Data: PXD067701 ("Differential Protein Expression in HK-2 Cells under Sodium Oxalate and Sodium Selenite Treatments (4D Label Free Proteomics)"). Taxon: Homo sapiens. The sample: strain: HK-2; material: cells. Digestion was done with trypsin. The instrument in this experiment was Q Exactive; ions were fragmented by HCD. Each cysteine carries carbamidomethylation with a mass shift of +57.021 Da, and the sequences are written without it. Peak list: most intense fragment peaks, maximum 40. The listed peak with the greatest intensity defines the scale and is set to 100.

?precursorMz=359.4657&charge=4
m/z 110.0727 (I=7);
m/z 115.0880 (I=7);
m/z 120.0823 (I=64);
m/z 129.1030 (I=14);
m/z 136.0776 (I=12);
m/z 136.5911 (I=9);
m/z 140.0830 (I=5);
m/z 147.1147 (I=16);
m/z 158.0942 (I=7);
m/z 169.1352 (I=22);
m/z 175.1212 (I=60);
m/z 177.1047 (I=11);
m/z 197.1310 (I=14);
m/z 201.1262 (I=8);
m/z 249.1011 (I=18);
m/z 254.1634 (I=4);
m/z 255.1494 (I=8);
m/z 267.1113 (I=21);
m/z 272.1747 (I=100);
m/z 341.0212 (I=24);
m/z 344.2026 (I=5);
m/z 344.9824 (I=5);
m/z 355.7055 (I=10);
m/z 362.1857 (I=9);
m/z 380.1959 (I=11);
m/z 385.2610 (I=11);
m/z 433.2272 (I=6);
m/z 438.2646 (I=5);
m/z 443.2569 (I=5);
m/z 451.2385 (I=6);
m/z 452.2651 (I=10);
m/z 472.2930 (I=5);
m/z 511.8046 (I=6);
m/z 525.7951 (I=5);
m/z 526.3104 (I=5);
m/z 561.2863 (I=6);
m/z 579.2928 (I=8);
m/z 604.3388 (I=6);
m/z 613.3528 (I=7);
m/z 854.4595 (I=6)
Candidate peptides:
1. EHLAQKPVFLPR (confidence 99%)
Modified residues: none; Calculated mass: 1433.8143 Da; Share of listed intensity explained: 73%; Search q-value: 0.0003; Organism: Homo sapiens
Assigned peaks:
  175.12 y1 +R
  272.17 y2 +P
  136.59 y2²⁺
  385.26 y3 +L
  267.11 b2 +EH
  380.20 b3 +L
  451.24 b4 +A
  579.29 b5 +Q
  452.27 b8²⁺ +KPV
  525.80 b9²⁺ +F
  158.09 y1-NH3
  254.16 y2-H2O
  255.15 y2-NH3
  249.10 b2-H2O
  362.19 b3-H2O
  433.23 b4-H2O
  561.29 b5-H2O
  443.26 b8-H2O²⁺
  169.14 internal PV-CO
  197.13 internal PV
  344.20 internal PVF
  110.07 immonium H
  120.08 immonium F